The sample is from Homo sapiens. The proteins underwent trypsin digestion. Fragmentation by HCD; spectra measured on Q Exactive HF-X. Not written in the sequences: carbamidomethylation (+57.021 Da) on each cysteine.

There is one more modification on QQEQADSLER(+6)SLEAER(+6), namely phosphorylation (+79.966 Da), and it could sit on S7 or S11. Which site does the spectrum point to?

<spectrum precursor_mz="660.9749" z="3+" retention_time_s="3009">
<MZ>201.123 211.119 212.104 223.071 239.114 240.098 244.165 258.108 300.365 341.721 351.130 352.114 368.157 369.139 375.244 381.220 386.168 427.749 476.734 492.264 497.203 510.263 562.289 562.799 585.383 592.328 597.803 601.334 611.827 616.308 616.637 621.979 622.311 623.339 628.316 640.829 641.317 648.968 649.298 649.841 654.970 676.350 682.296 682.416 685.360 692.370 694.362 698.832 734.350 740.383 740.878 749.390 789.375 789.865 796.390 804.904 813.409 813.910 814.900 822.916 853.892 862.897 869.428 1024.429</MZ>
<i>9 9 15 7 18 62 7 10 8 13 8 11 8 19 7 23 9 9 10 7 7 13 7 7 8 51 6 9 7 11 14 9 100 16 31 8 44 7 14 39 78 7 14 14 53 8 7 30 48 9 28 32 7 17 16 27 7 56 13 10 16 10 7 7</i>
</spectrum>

Looking at y_7^2+ at 476.734 and y_9^2+ at 597.803, the match is with S11, not with S7. The modification resides on S11; written in full, QQEQADSLER(+6)S(ph)LEAER(+6).

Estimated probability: 99%
Matched peaks:
mz,ion
654.97,p-18^3+
240.10,b_2-17
813.91,y_14-98^2+
685.36,y_12-98^2+
592.33,y_10-98^2+
734.35,y_12^2+
641.32,y_10^2+
649.84,y_11-98^2+
749.39,y_13-98^2+
628.32,p-98^3+
698.83,y_11^2+
381.22,y_3
369.14,b_3-17
239.11,b_2-18
789.87,y_13-17^2+
853.89,y_14-18^2+
510.26,y_4
258.11,int QE
476.73,y_7^2+
862.90,y_14^2+
427.75,y_7-98^2+
386.17,b_3
201.12,int SL
368.16,b_3-18
692.37,y_6-98
789.38,y_13-18^2+
497.20,b_4-17
597.80,y_9^2+